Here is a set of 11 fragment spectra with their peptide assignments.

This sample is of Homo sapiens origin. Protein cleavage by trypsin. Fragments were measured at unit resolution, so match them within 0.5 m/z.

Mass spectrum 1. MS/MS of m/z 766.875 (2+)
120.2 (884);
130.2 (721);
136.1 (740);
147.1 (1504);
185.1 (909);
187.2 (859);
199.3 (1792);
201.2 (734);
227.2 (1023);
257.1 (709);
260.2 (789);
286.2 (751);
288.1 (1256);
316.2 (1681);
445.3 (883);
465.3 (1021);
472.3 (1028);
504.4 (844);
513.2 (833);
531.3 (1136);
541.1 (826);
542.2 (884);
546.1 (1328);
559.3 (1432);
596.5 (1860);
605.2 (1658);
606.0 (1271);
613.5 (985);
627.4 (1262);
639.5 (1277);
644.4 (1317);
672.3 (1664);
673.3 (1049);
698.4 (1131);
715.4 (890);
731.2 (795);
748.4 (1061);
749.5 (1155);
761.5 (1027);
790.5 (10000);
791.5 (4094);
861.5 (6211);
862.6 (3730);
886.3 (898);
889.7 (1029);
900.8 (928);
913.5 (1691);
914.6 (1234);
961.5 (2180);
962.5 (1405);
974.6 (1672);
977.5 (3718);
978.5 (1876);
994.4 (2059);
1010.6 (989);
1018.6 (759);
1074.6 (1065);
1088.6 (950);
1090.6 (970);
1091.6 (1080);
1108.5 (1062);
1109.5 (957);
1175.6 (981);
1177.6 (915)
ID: SC[+125.0477]ENLAPFNTALK
Conf.: 90%
Fragment matches: immonium F = 120.2; y1-NH3 = 130.2; y1 = 147.1; y2 = 260.2; a2 = 288.1; b2 = 316.2; b3 = 445.3; a4 = 531.3; b4-NH3 = 542.2; b4 = 559.3; a5 = 644.4; b5 = 672.3; y7 = 790.5; y7 M+1 = 791.5; y8 = 861.5; y8 M+1 = 862.6; y9 = 974.6; y10 = 1088.6

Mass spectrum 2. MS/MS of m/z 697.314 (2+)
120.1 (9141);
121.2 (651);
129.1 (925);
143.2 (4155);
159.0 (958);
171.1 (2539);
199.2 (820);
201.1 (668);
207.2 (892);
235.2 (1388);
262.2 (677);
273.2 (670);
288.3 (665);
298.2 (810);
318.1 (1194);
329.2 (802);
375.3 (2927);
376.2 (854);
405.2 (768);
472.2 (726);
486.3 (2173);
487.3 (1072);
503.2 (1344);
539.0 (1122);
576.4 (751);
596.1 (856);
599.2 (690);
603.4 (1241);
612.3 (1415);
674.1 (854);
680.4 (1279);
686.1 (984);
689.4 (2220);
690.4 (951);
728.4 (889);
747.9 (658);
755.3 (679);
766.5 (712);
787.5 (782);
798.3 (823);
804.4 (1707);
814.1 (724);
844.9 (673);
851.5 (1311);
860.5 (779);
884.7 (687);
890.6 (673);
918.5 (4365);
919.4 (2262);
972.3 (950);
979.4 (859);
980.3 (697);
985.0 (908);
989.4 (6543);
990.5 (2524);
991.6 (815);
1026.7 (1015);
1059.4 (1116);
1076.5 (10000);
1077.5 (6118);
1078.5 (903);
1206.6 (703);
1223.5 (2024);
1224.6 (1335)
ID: GLFSANDWQC[+125.0477]K
Conf.: 90%
Fragment matches: immonium F = 120.1; y1-H2O = 129.1; a2 = 143.2; immonium W = 159.0; b2 = 171.1; b3 = 318.1; y2 = 375.3; y2 M+1 = 376.2; b4 = 405.2; y3-NH3 or y7-H2O 2+ = 486.3; y3 = 503.2; y8 2+ = 539.0; y9 2+ = 612.3; y4 = 689.4; y4 M+1 = 690.4; y5 = 804.4; y6 = 918.5; y6 M+1 = 919.4; y7 = 989.4; y7 M+1 = 990.5; y8-NH3 = 1059.4; y8 = 1076.5; y8 M+1 = 1077.5; y9-NH3 = 1206.6; y9 = 1223.5; y9 M+1 = 1224.6

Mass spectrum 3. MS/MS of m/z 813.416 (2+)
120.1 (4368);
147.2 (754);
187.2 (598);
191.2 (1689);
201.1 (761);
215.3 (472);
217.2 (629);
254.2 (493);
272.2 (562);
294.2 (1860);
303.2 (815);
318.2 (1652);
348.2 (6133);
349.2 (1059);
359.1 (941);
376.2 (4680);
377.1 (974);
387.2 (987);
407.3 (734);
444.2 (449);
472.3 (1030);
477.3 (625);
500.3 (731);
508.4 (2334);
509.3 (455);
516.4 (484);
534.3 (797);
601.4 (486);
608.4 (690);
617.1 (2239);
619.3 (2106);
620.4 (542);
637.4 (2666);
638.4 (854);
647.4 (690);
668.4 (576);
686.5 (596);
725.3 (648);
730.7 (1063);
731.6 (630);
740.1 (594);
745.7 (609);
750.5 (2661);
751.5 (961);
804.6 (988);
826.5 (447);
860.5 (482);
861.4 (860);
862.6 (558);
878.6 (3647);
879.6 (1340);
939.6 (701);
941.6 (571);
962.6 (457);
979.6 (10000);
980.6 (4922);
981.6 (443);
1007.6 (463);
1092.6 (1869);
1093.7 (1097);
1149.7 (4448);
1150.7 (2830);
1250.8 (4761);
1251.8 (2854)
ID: FC[+125.0477]TGLTQIETLFK
Conf.: 90%
Fragment matches: y1 = 147.2; y2 = 294.2; a2 = 348.2; b2-NH3 = 359.1; b2 = 376.2; b2 M+1 = 377.1; y3 = 407.3; b3 = 477.3; y4 = 508.4; y4 M+1 = 509.3; b4-H2O = 516.4; b4 = 534.3; y11-H2O 2+ = 617.1; a5 or y5-H2O = 619.3; y5 = 637.4; y5 M+1 = 638.4; b5 = 647.4; y12 2+ = 740.1; y6 = 750.5; y6 M+1 = 751.5; parent-H2O 2+ = 804.6; y7-H2O = 860.5; y7-NH3 = 861.4; y7-NH3 M+1 = 862.6; y7 = 878.6; y7 M+1 = 879.6; y8-NH3 = 962.6; y8 = 979.6; y8 M+1 = 980.6; y9 = 1092.6; y9 M+1 = 1093.7; y10 = 1149.7; y10 M+1 = 1150.7; y11 = 1250.8; y11 M+1 = 1251.8

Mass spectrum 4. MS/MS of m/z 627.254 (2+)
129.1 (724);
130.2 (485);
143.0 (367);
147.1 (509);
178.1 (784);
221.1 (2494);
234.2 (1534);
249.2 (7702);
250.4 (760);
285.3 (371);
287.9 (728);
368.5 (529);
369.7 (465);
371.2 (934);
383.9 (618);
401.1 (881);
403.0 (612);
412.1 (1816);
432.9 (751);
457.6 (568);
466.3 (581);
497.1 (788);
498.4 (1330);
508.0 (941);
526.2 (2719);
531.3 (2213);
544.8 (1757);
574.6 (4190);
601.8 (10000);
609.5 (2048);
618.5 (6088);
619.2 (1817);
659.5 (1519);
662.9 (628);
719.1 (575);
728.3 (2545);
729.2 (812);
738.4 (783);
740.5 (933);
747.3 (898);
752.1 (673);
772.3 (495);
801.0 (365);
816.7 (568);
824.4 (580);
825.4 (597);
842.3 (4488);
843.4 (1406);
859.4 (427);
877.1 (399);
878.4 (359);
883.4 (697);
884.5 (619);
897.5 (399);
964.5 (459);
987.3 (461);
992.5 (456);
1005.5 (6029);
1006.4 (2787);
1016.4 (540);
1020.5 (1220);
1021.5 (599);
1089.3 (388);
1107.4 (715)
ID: [-17.0265]-QHYNC[+125.0477]EHSK
Conf.: 90%
Fragment matches: y1-H2O = 129.1; y1 = 147.1; a2 = 221.1; y2 = 234.2; b2 = 249.2; y3 = 371.2; b3 = 412.1; b4 = 526.2; parent-H2O 2+ = 618.5; y5 = 728.3; y5 M+1 = 729.2; y6-H2O = 824.4; y6-NH3 = 825.4; y6 = 842.3; y6 M+1 = 843.4; b6 = 883.4; y7-H2O = 987.3; y7 = 1005.5; y7 M+1 = 1006.4; b8-H2O = 1089.3; b8 = 1107.4

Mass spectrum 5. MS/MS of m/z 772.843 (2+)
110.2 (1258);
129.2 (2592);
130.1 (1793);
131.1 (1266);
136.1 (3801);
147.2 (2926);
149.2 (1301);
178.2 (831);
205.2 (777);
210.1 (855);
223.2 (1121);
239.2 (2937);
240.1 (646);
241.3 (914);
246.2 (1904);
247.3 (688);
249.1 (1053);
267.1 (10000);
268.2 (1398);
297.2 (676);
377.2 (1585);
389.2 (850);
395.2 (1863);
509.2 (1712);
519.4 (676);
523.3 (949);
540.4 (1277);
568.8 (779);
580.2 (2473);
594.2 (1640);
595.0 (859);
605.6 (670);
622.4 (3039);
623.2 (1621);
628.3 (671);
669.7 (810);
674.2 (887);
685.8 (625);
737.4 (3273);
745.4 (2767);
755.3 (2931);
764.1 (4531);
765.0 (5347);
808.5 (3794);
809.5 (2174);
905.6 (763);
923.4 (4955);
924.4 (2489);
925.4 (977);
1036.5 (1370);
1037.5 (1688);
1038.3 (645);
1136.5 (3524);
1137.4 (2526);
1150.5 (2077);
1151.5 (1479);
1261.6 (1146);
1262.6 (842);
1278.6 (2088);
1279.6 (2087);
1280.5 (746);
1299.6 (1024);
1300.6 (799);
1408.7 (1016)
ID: HEQNIDC[+125.0477]GGGYVK
Conf.: 90%
Fragment matches: y1-H2O = 129.2; immonium Y = 136.1; y1 = 147.2; a2 = 239.2; y2 = 246.2; b2-H2O = 249.1; b2 = 267.1; b3-H2O = 377.2; b3 = 395.2; b4 = 509.2; y5 = 523.3; b9 2+ = 540.4; b10 2+ = 568.8; b5 = 622.4; b5 M+1 = 623.2; b6 = 737.4; parent-H2O 2+ = 764.1; y7 = 808.5; y7 M+1 = 809.5; y8-H2O = 905.6; y8 = 923.4; y8 M+1 = 924.4; y9 = 1036.5; b10 = 1136.5; b10 M+1 = 1137.4; y10 = 1150.5; y10 M+1 = 1151.5; y11-NH3 = 1261.6; y11-NH3 M+1 = 1262.6; y11 = 1278.6; y11 M+1 = 1279.6; b11 = 1299.6; b11 M+1 = 1300.6

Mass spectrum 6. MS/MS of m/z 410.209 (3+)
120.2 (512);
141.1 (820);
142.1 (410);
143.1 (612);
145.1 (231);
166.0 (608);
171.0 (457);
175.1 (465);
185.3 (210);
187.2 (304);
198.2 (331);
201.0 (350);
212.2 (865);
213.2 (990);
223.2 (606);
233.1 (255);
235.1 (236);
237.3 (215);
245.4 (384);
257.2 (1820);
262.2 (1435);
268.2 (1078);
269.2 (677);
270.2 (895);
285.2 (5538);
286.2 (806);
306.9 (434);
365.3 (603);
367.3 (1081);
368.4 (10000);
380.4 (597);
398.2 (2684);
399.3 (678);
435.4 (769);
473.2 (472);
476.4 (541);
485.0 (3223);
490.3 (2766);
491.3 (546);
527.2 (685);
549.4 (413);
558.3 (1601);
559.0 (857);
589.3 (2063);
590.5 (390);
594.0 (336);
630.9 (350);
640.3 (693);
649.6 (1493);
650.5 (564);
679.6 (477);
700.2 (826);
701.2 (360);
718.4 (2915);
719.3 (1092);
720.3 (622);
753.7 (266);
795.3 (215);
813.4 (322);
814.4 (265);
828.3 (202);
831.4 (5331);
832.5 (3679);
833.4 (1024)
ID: IFHLEVC[+125.0477]SR
Conf.: 90%
Fragment matches: immonium F = 120.2; y1 = 175.1; y2 = 262.2; b3 = 398.2; b3 M+1 = 399.3; y3-NH3 = 473.2; y7 2+ = 485.0; y3 = 490.3; y3 M+1 = 491.3; y8 2+ = 558.3; y4 = 589.3; y4 M+1 = 590.5; y5 = 718.4; y5 M+1 = 719.3; y6 = 831.4; y6 M+1 = 832.5

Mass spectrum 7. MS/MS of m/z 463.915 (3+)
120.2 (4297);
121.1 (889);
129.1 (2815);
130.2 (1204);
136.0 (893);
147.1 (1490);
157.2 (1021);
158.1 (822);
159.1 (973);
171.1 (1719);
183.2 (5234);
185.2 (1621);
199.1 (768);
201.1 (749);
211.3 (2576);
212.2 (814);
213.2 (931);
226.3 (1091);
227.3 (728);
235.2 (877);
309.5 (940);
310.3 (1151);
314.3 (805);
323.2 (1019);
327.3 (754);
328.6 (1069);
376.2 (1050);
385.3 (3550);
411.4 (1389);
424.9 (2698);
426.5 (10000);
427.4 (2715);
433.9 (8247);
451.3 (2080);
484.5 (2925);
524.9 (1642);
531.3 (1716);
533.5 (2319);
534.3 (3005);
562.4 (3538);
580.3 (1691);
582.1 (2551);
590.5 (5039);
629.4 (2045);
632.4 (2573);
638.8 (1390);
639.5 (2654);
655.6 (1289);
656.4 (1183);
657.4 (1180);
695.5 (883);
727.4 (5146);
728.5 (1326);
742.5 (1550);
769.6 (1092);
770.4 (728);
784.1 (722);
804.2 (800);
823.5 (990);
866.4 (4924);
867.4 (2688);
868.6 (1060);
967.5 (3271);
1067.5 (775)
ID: LPLVTPHTQC[+125.0477]R
Conf.: 90%
Fragment matches: y1-H2O = 157.2; a2 = 183.2; b2 = 211.3; y5 2+ or y2-H2O = 385.3; y6-H2O 2+ = 424.9; y10 3+ = 426.5; y6 2+ = 433.9; y7 2+ = 484.5; y3 = 531.3; y9 2+ = 590.5; y4 = 632.4; y10 2+ = 638.8; y6 = 866.4; y6 M+1 = 867.4; y7 = 967.5

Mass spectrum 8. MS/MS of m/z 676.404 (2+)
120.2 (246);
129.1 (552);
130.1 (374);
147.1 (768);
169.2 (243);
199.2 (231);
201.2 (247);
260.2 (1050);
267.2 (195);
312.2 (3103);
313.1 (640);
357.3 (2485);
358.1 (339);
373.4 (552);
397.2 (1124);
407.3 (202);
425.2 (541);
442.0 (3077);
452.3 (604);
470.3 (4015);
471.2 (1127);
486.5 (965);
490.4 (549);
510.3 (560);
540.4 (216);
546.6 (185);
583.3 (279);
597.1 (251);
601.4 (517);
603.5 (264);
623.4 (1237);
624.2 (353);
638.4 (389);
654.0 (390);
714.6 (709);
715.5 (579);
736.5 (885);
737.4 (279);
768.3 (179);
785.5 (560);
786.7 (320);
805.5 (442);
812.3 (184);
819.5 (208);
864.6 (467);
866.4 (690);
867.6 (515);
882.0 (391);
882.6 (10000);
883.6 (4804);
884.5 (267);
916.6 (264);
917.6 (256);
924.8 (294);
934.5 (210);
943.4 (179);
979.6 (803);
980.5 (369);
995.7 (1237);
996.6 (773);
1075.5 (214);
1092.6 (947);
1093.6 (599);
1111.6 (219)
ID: C[+125.0477]KIPALDLLIK
Conf.: 90%
Fragment matches: y1-H2O = 129.1; y1 = 147.1; a1 = 201.2; y2 = 260.2; b2 = 357.3; b2 M+1 = 358.1; y3 = 373.4; y8 2+ = 442.0; b3-H2O = 452.3; b3 = 470.3; b3 M+1 = 471.2; y4 = 486.5; y5-H2O = 583.3; y5 = 601.4; b5 = 638.4; y6 = 714.6; y7 = 785.5; y7 M+1 = 786.7; y8-H2O = 864.6; b7 = 866.4; y8 = 882.6; y8 M+1 = 883.6; b8 = 979.6; b8 M+1 = 980.5; y9 = 995.7; y9 M+1 = 996.6; b9-NH3 = 1075.5; b9 = 1092.6; b9 M+1 = 1093.6

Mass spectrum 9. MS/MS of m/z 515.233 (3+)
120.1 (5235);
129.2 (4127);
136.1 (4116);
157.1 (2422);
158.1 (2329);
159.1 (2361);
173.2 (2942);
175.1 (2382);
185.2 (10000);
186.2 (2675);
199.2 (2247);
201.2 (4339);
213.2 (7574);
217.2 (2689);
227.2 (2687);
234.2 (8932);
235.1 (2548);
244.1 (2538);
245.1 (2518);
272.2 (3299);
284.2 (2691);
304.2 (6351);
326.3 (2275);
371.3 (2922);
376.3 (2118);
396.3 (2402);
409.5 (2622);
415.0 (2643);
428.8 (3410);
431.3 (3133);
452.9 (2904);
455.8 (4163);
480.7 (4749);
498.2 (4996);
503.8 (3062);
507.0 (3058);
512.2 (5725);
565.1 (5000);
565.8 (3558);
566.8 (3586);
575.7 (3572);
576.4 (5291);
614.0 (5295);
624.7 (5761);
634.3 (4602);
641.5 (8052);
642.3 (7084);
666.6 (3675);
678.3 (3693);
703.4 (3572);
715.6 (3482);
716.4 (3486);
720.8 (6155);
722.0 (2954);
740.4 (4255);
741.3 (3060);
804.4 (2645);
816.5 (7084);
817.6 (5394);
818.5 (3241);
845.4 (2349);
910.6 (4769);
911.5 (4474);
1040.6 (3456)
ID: NFDQEGLVEHC[+125.0477]K
Conf.: 90%
Fragment matches: immonium F = 120.1; a2 = 234.2; b2-H2O = 244.1; y7 2+ = 455.8; y3 = 512.2; b5 = 634.3; y11 2+ = 715.6; y5 = 740.4; b7 = 804.4; y7 = 910.6

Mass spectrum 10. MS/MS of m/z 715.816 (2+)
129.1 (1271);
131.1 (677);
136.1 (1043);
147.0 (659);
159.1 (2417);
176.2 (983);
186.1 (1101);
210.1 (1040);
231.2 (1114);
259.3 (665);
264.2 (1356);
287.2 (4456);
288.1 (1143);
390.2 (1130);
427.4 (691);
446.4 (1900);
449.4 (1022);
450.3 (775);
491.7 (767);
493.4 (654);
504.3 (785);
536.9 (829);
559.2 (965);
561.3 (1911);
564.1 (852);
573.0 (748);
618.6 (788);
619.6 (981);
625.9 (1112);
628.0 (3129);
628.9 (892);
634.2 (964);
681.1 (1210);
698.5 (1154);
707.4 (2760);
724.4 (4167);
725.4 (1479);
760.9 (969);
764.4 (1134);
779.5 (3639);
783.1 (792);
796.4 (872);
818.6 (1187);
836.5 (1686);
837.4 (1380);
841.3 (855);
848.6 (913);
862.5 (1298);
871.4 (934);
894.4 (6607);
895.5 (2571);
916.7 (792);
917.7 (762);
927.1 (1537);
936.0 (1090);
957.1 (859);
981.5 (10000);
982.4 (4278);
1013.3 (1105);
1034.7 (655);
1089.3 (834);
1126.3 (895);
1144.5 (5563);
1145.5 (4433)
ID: TGQYSGIYDC[+125.0477]AK
Conf.: 90%
Fragment matches: y1-H2O = 129.1; a2 = 131.1; immonium Y = 136.1; y1 = 147.0; b2 = 159.1; a3 = 259.3; b3 = 287.2; y3 = 446.4; b4 = 450.3; y4 = 561.3; y9 2+ = 573.0; y10-H2O 2+ = 628.0; y5 = 724.4; y5 M+1 = 725.4; y6 = 837.4; y7 = 894.4; y7 M+1 = 895.5; y8 = 981.5; y8 M+1 = 982.4; y9 = 1144.5; y9 M+1 = 1145.5

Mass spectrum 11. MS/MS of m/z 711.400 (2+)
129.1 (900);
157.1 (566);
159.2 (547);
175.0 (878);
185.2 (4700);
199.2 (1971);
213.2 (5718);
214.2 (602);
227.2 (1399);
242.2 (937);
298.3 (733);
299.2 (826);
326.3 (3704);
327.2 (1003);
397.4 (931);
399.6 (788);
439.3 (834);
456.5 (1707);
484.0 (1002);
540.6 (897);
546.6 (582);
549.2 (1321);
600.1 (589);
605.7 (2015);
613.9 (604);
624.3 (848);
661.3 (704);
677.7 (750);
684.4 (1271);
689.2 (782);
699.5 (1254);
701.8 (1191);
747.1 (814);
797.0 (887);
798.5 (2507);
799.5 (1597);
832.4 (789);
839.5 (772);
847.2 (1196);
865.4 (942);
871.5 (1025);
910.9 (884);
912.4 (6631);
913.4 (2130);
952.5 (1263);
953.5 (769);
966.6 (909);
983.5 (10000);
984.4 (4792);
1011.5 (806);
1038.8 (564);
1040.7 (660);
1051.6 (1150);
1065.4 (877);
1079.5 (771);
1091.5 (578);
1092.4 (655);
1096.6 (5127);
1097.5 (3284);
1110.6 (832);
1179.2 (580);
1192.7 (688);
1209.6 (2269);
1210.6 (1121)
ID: LVILANNC[+125.0477]PALR
Conf.: 90%
Fragment matches: y1-H2O = 157.1; y1 = 175.0; a2 = 185.2; b2 = 213.2; a3 = 298.3; b3 = 326.3; b4 or y4-NH3 = 439.3; y4 = 456.5; y5 = 684.4; y6 = 798.5; y6 M+1 = 799.5; y7 = 912.4; y7 M+1 = 913.4; b8 = 966.6; y8 = 983.5; y8 M+1 = 984.4; y9-NH3 = 1079.5; y9 = 1096.6; y9 M+1 = 1097.5; y10-NH3 = 1192.7; y10 = 1209.6; y10 M+1 = 1210.6